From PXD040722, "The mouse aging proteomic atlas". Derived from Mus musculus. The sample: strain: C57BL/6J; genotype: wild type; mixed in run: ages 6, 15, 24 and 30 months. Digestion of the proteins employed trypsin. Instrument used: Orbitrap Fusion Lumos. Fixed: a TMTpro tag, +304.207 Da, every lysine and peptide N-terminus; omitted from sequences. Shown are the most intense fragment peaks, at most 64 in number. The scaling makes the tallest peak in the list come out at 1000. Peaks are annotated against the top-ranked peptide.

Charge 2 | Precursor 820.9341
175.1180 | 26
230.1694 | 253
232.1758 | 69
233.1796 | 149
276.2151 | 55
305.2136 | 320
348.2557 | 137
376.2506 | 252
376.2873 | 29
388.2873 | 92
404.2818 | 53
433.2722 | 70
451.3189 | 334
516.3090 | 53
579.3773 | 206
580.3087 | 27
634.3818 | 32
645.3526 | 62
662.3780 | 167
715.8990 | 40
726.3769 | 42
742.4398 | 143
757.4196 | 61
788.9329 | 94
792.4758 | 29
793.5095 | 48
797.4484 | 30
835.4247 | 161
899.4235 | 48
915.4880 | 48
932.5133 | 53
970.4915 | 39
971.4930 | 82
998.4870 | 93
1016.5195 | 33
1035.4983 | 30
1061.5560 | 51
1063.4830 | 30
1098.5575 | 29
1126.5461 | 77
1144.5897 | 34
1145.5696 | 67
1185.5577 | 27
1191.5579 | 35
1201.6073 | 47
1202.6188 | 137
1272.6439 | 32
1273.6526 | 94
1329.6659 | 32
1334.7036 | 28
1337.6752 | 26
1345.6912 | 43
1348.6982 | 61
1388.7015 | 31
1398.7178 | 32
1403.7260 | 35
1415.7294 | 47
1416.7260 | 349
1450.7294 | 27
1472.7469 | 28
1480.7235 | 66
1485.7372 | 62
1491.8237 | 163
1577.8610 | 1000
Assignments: 451.3189 = y1 +K, 579.3773 = y2 +Q, 742.4398 = y3 +Y, 932.5133 = y4 +W(kyn), 1061.5560 = y5 +E, 376.2506 = b1 +A, 433.2722 = b2 +G, 580.3087 = b3 +M(ox), 899.4235 = b5 +EW(kyn), 915.4880 = y4-NH3, 1144.5897 = y6-CH4SO, 1191.5579 = y6-NH3, 1201.6073 = y7-CH4SO, 516.3090 = b3-CH4SO, 645.3526 = b4-CH4SO, 835.4247 = b5-CH4SO, 998.4870 = b6-CH4SO, 1126.5461 = b7-CH4SO, 348.2557 = a1, 788.9329 = p-CH4SO²⁺, 305.2136 = cleaved tag
Leading candidate: AGM(ox)EW(kyn)YQK
Estimated confidence: 90%
Modifications: oxidation on M3 and oxidation to kynurenine on W5; Calculated mass: 1639.8525 Da; Precursor error: +0.7 ppm; Share of listed intensity explained: 38%; Protein match: Dermatopontin (Dpt, Q9QZZ6); Precursor neutral mass: 1639.854 Da